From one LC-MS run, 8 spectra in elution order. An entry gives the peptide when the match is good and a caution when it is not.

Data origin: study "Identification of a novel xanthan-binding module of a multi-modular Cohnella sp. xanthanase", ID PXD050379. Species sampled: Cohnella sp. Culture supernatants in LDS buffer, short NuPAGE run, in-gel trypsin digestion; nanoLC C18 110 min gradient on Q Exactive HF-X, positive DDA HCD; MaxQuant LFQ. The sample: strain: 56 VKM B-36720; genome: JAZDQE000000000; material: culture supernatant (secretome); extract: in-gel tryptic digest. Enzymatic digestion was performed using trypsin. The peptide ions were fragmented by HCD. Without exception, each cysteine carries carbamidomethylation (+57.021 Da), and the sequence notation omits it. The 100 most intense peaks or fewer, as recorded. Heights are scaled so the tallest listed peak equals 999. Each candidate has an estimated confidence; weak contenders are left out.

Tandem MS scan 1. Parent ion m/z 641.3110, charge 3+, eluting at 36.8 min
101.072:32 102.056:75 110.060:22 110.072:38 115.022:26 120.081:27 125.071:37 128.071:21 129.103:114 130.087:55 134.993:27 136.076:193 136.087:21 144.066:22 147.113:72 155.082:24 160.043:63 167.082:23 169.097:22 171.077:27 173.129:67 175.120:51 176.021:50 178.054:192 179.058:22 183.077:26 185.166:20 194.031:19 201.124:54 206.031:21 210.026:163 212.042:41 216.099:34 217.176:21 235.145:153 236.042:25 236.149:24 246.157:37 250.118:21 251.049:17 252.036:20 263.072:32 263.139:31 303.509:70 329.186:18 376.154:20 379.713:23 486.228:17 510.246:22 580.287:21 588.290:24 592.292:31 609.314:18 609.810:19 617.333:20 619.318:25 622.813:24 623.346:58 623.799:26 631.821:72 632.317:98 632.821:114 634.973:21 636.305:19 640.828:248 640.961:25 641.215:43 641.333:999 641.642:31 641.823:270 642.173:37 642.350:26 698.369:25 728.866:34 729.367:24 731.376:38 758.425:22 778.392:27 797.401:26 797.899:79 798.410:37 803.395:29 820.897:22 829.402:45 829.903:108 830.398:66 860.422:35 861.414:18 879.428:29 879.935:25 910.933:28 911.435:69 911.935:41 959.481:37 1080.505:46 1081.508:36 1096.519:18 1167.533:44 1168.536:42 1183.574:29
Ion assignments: y1 at 147.11, y7 at 803.40, y9 at 959.48, y11 at 1183.57, y11 2+ at 592.29, y13 2+ at 698.37, y15 2+ at 829.40, y16 2+ at 910.93, b2 at 263.14, b11 2+ at 623.80, y1-H2O at 129.10, y1-NH3 at 130.09, y12-H2O 2+ at 632.82, y15-CH4SO 2+ at 797.40, y15-NH3 2+ at 820.90, a2 at 235.15, parent-CH4SO 3+ at 619.32, parent-NH3 3+ at 634.97, int DM[+15.9949]I at 376.15, immonium Q at 101.07, immonium E at 102.06, immonium H at 110.07, immonium Y at 136.08, a2 13C at 236.15, y15-CH4SO 2+ 13C at 797.90, y15 2+ 13C at 829.90, y15 2+ 13C2 at 830.40, y16 2+ 13C at 911.44, y16 2+ 13C2 at 911.94
Putative peptide: VYDM[+15.9949]IVSHGVEEQNGVK isolated at M+2 0.98
Formula: C82H130N22O29S | Calculated monoisotopic mass: 1918.9095 Da | Share of listed intensity explained: 29% | From protein: PrkA family serine protein kinase (KB449_06955, A0ABT6TCZ9)

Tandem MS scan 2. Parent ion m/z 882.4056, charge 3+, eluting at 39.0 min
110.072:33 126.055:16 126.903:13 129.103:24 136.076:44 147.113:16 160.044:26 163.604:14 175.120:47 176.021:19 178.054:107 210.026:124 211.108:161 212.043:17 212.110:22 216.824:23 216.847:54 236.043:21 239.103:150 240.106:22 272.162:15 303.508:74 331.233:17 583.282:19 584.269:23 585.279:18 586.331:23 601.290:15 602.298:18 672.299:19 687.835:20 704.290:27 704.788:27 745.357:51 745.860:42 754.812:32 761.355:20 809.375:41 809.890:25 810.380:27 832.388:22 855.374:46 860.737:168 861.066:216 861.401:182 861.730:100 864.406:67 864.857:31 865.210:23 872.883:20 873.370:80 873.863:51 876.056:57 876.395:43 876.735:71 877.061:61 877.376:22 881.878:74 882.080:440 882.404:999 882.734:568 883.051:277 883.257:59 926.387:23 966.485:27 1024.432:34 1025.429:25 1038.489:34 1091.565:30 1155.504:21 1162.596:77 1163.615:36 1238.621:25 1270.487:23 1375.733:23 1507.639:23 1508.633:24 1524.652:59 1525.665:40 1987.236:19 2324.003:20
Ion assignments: y1 at 175.12, y8 at 926.39, y11 at 1270.49, y12 2+ at 704.29, y13 at 1508.63, y13 2+ at 754.81, b6 at 761.36, b11 2+ at 687.84, b12 2+ at 745.36, b13 2+ at 809.38, y15-NH3 2+ at 877.38, parent-CH4SO 3+ at 860.74, parent-H2O 3+ at 876.06, immonium H at 110.07, immonium Y at 136.08, y12 2+ 13C at 704.79, b12 2+ 13C at 745.86, parent-CH4SO 3+ 13C at 861.07, parent-CH4SO 3+ 13C2 at 861.40, parent-CH4SO 3+ 13C3 at 861.73, parent-H2O 3+ 13C at 876.40, parent-H2O 3+ 13C2 at 876.74, parent-H2O 3+ 13C3 at 877.06
Putative peptide: RLETTCIYVTHDQTEAM[+15.9949]TMGDR isolated at M+1 0.55; alternatively RLETTCIYVTHDQTEAMTM[+15.9949]GDR isolated at M+1 0.25
Positional isomers that this scan does not fully resolve.

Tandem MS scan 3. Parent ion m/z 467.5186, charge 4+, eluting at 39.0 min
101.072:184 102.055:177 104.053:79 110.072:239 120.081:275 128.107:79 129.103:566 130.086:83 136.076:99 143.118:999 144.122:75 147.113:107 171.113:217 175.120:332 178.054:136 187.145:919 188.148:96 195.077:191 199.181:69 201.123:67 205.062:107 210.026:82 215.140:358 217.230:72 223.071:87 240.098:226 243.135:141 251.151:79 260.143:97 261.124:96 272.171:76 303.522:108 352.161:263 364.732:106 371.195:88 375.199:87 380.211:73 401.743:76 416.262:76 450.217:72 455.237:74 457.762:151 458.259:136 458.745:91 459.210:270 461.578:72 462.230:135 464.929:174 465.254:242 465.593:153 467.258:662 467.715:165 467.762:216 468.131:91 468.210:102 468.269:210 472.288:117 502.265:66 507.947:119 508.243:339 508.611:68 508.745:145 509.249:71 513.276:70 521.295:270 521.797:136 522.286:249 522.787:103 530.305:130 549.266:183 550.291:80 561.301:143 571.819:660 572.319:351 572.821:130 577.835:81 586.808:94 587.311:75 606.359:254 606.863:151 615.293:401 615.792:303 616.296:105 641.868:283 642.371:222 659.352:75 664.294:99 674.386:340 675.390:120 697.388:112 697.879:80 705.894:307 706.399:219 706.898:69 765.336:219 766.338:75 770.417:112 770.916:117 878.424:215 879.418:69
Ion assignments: nothing assigned
Putative peptide: no peptide assigned

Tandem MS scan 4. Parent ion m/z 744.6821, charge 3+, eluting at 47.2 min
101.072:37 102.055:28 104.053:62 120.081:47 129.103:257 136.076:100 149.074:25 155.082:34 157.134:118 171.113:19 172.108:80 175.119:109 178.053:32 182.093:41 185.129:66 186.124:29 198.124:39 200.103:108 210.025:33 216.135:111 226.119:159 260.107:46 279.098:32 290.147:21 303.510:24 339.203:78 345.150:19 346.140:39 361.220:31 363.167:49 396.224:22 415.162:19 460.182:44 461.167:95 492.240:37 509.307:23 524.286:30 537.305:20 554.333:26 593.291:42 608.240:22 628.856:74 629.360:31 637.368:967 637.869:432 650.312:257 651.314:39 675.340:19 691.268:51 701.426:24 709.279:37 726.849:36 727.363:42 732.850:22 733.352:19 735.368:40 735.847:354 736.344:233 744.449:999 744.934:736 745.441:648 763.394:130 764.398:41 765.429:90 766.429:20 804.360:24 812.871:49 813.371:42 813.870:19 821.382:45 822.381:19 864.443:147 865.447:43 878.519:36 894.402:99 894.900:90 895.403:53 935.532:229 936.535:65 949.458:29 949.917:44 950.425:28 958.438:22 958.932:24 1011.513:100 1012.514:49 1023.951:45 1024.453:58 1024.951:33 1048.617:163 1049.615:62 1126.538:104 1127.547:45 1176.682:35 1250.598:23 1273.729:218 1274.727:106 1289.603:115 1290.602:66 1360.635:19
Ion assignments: y1 at 175.12, y7 at 821.38, y11 at 1250.60, y12 2+ at 675.34, y13 2+ at 732.85, y14 2+ at 812.87, y15 2+ at 894.40, y16 2+ at 958.44, y17 2+ at 1023.95, b2 at 185.13, y7-NH3 at 804.36, y16-NH3 2+ at 949.92, a2 at 157.13, immonium Q at 101.07, immonium E at 102.06, immonium M at 104.05, immonium Y at 136.08, y13 2+ 13C at 733.35, y14 2+ 13C at 813.37, y14 2+ 13C2 at 813.87, y7 13C at 822.38, y15 2+ 13C at 894.90, y15 2+ 13C2 at 895.40, y16-NH3 2+ 13C at 950.43, y16 2+ 13C at 958.93, y17 2+ 13C at 1024.45, y17 2+ 13C2 at 1024.95
Putative peptide: AIMQYCDVSDVKMEEGSLR isolated at M+1 0.90
Formula: C92H151N25O33S3 | Calculated monoisotopic mass: 2230.0068 Da | Share of listed intensity explained: 13%

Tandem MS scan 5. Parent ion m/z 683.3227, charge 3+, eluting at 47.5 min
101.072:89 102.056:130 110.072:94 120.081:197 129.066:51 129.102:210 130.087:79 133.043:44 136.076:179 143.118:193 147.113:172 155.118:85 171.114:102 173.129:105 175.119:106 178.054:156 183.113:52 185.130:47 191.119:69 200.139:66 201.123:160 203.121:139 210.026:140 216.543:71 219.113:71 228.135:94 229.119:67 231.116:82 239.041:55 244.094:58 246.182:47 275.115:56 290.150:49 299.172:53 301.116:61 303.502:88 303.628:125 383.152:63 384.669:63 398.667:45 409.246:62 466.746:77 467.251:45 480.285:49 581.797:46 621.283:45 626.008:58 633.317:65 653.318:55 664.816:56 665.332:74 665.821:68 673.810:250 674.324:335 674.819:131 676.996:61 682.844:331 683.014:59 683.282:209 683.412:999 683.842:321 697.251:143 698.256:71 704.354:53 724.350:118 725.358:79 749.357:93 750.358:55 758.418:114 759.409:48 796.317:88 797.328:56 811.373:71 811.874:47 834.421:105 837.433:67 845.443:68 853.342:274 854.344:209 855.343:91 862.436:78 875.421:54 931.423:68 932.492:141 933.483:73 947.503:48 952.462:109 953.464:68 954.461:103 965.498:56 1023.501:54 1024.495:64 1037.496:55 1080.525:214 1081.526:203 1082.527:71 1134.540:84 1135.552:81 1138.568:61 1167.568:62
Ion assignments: y1 at 147.11, y2 at 246.18, y3 at 409.25, y4 at 480.29, y6 at 724.35, y7 at 837.43, y8 at 952.46, y9 at 1023.50, y10 at 1080.53, b3 at 383.15, b6 at 697.25, b7 at 796.32, b7 2+ at 398.67, b8 at 853.34, y1-H2O at 129.10, y1-NH3 at 130.09, int GIG at 228.14, int GAD at 244.09, int GIGA at 299.17, immonium E at 102.06, immonium H at 110.07, immonium C(cam) at 133.04, immonium Y at 136.08, b6 13C at 698.26, y6 13C at 725.36, b7 13C at 797.33, b8 13C at 854.34, b8 13C2 at 855.34, y8 13C at 953.46, y8 13C2 at 954.46, y10 13C at 1081.53, y10 13C2 at 1082.53
Putative peptide: HMNPCGVGIGADIDEAYVK isolated at M+2 0.99
Formula: C87H136N24O29S2 | Calculated monoisotopic mass: 2044.9346 Da | Share of listed intensity explained: 31% | From protein: Bifunctional purine biosynthesis protein PurH (purH, A0ABT6TPG8)

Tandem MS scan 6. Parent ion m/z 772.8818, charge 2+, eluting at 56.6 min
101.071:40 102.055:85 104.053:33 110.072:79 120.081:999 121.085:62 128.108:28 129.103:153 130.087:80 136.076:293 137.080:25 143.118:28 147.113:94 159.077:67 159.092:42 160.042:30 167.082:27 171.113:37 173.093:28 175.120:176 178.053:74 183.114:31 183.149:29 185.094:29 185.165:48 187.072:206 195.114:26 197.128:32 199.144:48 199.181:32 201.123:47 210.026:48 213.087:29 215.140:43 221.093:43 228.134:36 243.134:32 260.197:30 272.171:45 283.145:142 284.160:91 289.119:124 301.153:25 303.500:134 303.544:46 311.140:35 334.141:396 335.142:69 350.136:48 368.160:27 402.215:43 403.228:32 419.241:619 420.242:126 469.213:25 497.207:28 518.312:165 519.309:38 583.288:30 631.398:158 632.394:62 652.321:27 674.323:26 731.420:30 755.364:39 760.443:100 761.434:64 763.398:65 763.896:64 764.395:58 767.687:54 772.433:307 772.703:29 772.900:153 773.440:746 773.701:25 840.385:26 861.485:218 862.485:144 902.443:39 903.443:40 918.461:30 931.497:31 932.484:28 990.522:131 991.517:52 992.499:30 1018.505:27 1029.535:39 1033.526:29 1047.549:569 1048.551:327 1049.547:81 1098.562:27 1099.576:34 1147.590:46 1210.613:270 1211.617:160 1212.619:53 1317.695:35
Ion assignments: y1 at 175.12, y3 at 419.24, y4 at 518.31, y5 at 631.40, y6 at 760.44, y7 at 861.49, y8 at 990.52, y9 at 1047.55, y10 at 1210.61, b2 at 187.07, b3 at 334.14, b4 at 497.21, y3-NH3 at 402.22, y9-H2O at 1029.54, a2 at 159.08, a4 at 469.21, int VP at 197.13, int EI-CO at 215.14, int YG at 221.09, int EI at 243.13, int FY-CO at 283.15, int FY at 311.14, int YGE at 350.14, int FYG at 368.16, immonium E at 102.06, immonium F at 120.08, immonium Y at 136.08, immonium F 13C at 121.09, immonium Y 13C at 137.08, b3 13C at 335.14, y3 13C at 420.24, y7 13C at 862.49, y8 13C at 991.52, y9 13C at 1048.55, y9 13C2 at 1049.55, y10 13C at 1211.62, y10 13C2 at 1212.62
Putative peptide: DAFYGETEIVPFR isolated at M+1 0.99
Formula: C72H102N16O22 | Calculated monoisotopic mass: 1542.7355 Da | Share of listed intensity explained: 61% | From protein: Aminotransferase class V-fold PLP-dependent enzyme (KB449_16020, A0ABT6TI26)

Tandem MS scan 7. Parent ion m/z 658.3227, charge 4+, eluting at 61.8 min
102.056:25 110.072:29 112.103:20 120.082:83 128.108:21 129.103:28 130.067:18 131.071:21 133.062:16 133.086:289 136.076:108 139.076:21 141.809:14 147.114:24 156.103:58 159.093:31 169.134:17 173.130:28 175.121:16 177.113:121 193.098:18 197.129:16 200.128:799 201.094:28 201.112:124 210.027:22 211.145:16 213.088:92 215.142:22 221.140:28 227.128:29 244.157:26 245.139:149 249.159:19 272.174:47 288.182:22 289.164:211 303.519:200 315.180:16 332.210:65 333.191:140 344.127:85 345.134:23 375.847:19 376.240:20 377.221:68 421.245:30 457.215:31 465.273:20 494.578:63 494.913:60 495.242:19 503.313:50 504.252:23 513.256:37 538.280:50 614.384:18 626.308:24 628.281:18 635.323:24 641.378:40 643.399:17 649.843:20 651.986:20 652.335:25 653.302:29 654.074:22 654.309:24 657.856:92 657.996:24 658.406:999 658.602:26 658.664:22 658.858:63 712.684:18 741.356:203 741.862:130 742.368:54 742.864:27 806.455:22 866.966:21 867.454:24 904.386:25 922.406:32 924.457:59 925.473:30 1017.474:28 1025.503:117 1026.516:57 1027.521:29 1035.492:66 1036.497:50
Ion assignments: y1 at 175.12, y2 at 272.17, y4 at 538.28, y5 at 653.30, y7 at 867.45, y8 at 924.46, y9 at 1025.50, y9 2+ at 513.26, y11 2+ at 635.32, y13 2+ at 741.36, y13 3+ at 494.58, b7 at 922.41, b8 at 1035.49, y9-H2O 2+ at 504.25, y11-H2O 2+ at 626.31, b7-H2O at 904.39, b8-H2O at 1017.47, a1 at 102.06, int IPDM at 457.22, immonium H at 110.07, immonium Y at 136.08, immonium W at 159.09, y13 3+ 13C at 494.91, y5 13C at 654.31, y13 2+ 13C at 741.86, y13 2+ 13C2 at 742.37, y13 2+ 13C3 at 742.86, b8 13C at 1036.50
Putative peptide: EKEEWGYLIPDMITGTLDEHPR isolated at M+1 0.90
Formula: C117H177N29O38S | Calculated monoisotopic mass: 2628.2530 Da | Share of listed intensity explained: 23%

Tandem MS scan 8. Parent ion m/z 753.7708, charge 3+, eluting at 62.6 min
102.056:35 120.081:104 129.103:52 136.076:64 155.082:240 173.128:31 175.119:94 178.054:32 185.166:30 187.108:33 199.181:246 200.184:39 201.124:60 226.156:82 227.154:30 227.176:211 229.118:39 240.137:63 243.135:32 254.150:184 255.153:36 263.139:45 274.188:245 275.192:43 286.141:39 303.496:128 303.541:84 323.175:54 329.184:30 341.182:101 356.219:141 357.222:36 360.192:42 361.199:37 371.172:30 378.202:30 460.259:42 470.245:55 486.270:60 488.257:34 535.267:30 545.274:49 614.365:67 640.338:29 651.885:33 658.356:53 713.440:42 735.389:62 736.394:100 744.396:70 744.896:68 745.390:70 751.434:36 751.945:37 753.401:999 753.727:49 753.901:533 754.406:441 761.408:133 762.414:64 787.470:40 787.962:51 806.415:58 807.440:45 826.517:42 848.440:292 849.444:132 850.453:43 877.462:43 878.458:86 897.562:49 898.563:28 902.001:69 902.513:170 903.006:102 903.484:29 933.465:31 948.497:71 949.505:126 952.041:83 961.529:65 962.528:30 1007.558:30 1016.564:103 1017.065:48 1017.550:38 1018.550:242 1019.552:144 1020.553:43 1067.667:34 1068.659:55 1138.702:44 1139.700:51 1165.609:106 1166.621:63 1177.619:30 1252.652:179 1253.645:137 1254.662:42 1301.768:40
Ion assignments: y1 at 175.12, y2 at 274.19, y4 at 486.27, y5 at 614.37, y6 at 713.44, y7 at 826.52, y8 at 897.56, y10 at 1067.67, y11 at 1138.70, y12 at 1301.77, y14 2+ at 751.43, y17 2+ at 902.00, b2 at 227.18, b3 at 356.22, y19-NH3 2+ at 1007.56, a2 at 199.18, int KPD at 341.18, immonium E at 102.06, immonium Y at 136.08, a2 13C at 200.18, y2 13C at 275.19, b3 13C at 357.22, y8 13C at 898.56, y11 13C at 1139.70
Putative peptide: LLEVTEASLYAGLALVKPDVR isolated at M+2 0.99
Formula: C103H173N25O31 | Calculated monoisotopic mass: 2256.2729 Da | Share of listed intensity explained: 20% | From protein: Methionine aminopeptidase (map, A0ABT6T9B9)